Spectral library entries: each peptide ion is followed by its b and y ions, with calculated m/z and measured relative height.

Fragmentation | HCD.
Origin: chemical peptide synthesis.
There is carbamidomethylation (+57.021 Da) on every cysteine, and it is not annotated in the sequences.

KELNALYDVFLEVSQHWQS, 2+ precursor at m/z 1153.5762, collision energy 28
258.145 3 b2
371.229 13 b3
420.188 15 y3
485.272 5 b4
556.309 24 b5
557.247 43 y4
669.393 43 b6
685.305 14 y5
772.337 59 y6
832.456 31 b7
871.406 33 y7
943.986 58 b16²⁺
947.483 37 b8
1000.448 31 y8
1037.026 70 b17²⁺
1046.552 42 b9
1101.055 100 b18²⁺
1113.532 26 y9
1193.620 21 b10
1260.601 38 y10
1306.704 15 b11
1359.669 14 y11
1435.747 12 b12
1474.696 8 y12
1534.815 6 b13

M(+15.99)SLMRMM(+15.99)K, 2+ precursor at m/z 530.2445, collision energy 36
147.113 70 y1
235.075 86 b2
294.148 17 y2
318.154 23 b5²⁺
348.159 50 b3
383.674 27 b6²⁺
413.211 30 y6²⁺
425.189 6 y3
456.727 23 y7²⁺
581.290 44 y4
635.300 29 b5
712.330 100 y5
766.341 48 b6
825.414 73 y6
912.446 52 y7

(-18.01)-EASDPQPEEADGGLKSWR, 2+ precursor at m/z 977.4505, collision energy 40
175.119 24 y1
183.076 12 b2
270.108 8 b3
361.198 12 y2
385.135 24 b4
448.230 23 y3
482.188 7 b5
495.262 2 y9²⁺
559.783 2 y10²⁺
576.325 13 y4
610.247 1 b6
624.304 2 y11²⁺
672.831 7 y12²⁺
689.409 4 y5
746.431 6 y6
803.452 100 y7
918.479 20 y8
989.516 24 y9
1118.559 19 y10
1247.601 10 y11
1344.654 64 y12
1472.713 1 y13
1569.766 2 y14

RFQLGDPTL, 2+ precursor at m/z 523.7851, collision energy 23
132.102 50 y1
330.202 49 y3
407.714 17 b7²⁺
432.235 12 b3
458.238 30 b8²⁺
502.251 9 y5
545.319 15 b4
717.368 100 b6
814.421 14 b7
915.468 61 b8

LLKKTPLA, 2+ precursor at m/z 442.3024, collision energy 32
203.139 10 y2
227.175 26 b2
242.186 4 b4²⁺
300.192 31 y3
329.218 12 y6²⁺
341.237 16 b6²⁺
385.760 38 y7²⁺
397.779 20 b7²⁺
401.239 22 y4
483.365 5 b4
529.334 23 y5
584.413 18 b5
657.429 100 y6
681.466 26 b6
770.513 23 y7

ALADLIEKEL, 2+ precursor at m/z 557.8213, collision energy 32
132.102 15 y1
185.128 100 b2
256.166 15 b3
261.145 3 y2
371.193 27 b4
372.729 2 y6²⁺
389.239 46 y3
484.277 17 b5
518.282 41 y4
597.361 5 b6
631.366 34 y5
726.403 6 b7
744.450 22 y6
854.498 3 b8
859.477 29 y7
930.514 65 y8
983.541 12 b9
1043.598 4 y9

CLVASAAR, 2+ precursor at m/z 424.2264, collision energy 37
175.119 38 y1
274.122 30 b2
317.193 6 y3
373.190 8 b3
404.225 24 y4
475.262 78 y5
574.331 100 y6
687.415 11 y7

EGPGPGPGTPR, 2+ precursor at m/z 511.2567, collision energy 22
272.172 25 y2
341.146 7 b4
341.188 28 y7²⁺
373.219 3 y3
418.225 100 y9²⁺
430.241 2 y4
446.735 8 y10²⁺
495.220 2 b6
527.294 24 y5
584.315 7 y6
681.368 26 y7
738.389 5 y8
750.342 3 b9
835.442 1 y9

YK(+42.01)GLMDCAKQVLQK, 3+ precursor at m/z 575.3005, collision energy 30
147.113 9 y1
275.171 7 y2
334.176 24 b2
388.255 6 y3
391.198 6 b3
487.324 3 y4
487.776 8 y8²⁺
504.282 3 b4
545.290 6 y9²⁺
610.810 15 y10²⁺
615.382 5 y5
619.289 3 b10²⁺
635.322 1 b5
667.352 7 y11²⁺
668.823 2 b11²⁺
695.863 100 y12²⁺
743.477 5 y6
750.349 1 b6
780.915 20 y13²⁺
814.515 3 y7
974.545 3 y8
1089.572 5 y9
1109.512 1 b9
1220.613 2 y10

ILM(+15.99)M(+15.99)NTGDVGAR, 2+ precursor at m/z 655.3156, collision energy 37
175.119 19 y1
227.175 29 b2
246.156 5 y2
303.178 34 y3
374.211 14 b3
402.246 100 y4
468.714 4 y9²⁺
517.273 11 y5
542.232 9 y10²⁺
574.294 48 y6
598.774 2 y11²⁺
675.342 41 y7
789.385 57 y8
936.420 21 y9
1083.456 4 y10